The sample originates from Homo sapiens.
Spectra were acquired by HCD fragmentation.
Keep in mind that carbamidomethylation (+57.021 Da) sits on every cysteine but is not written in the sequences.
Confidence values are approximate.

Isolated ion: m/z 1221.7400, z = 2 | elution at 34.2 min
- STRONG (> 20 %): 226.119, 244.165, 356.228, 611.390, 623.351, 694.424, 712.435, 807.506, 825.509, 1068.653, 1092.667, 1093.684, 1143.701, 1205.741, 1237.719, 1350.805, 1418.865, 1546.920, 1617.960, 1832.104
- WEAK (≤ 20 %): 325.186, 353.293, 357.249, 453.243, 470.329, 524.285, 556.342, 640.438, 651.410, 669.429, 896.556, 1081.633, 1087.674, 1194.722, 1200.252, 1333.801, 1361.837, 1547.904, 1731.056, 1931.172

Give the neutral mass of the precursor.
The expression (m/z − 1.00728) × 2 evaluates to 2441.465 Da.

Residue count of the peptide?
24 residues in total.

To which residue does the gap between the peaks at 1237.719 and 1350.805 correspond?
Here the gap is 113.086, a match for leucine or isoleucine (L/I) with its residue mass of 113.084.

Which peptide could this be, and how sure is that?
(+43.01)-KLLGGVTIAQGGVLPNIQAVLLPK (99%)

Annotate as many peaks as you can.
{"b6": 611.390, "y10": 1092.667, "y16": 1617.960, "b14": 1350.805, "y14": 1418.865, "b7": 712.435, "b8-H2O": 807.506, "y15": 1546.920, "y11": 1205.741, "y18": 1832.104, "y2": 244.165, "b7-H2O": 694.424, "b13": 1237.719, "b8": 825.509, "PNIQAV internal": 623.351, "y19": 1931.172, "PNIQA internal": 524.285, "b9": 896.556, "y17": 1731.056, "b14-NH3": 1333.801, "PNIQ internal": 453.243, "y13": 1361.837, "y6": 640.438, "b11": 1081.633, "y4": 470.329, "LPN internal": 325.186, "y3": 357.249}

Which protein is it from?
Histone H2A type 1-A (H2AC1, Q96QV6), residues 96 to 119 (other genes whose proteins hold it: 2).